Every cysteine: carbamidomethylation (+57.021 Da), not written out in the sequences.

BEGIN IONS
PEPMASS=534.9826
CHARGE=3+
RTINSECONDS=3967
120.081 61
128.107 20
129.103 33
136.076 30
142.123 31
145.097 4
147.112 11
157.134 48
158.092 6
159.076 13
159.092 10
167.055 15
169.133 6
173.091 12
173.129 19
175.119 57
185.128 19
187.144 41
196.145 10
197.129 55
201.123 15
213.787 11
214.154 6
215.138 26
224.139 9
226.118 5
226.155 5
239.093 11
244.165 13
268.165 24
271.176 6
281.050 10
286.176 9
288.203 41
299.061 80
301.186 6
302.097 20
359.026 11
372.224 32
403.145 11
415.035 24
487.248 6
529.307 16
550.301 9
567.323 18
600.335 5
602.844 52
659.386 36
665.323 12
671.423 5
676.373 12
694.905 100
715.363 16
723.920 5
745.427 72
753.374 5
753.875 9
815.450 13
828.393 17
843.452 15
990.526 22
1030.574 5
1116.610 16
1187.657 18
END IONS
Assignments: y13^2 = 694.905 | y14^2 = 745.427 | F immonium = 120.081 | y1 = 175.119 | b2-18 = 197.129 | y11^2 = 602.844 | internal-AI-28 = 157.134 | a2 = 187.144 | y2 = 288.203 | y12^2 = 659.386 | b2 = 215.138 | b3-18 = 268.165 | internal-AI = 185.128 | internal-SL-28 = 173.129 | y10^2 = 567.323 | y11-17 = 1187.657 | y10-17 = 1116.610 | y5 = 529.307 | internal-SL = 201.123 | y7-17 = 815.450 | internal-AS = 159.076 | y6 = 676.373 | internal-TA = 173.091 | b3 = 286.176 | y2-17 = 271.176 | y1-17 = 158.092 | internal-TA-28 = 145.097
Suggested sequence: ITAIASTIRFPGSLR, probability 99%
Mods: none; Chemical formula: C72H123N21O20; Monoisotopic mass: 1601.9253 Da; Explained intensity: 60%; Bonds covered: 9 of 14; Protein's organism: Dreissena polymorpha; Neutral mass: 1601.926 Da

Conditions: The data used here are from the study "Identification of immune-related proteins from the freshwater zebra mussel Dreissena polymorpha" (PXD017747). The sample was taken from Dreissena polymorpha. Proteolysis was carried out with trypsin. Instrument: Q Exactive HF.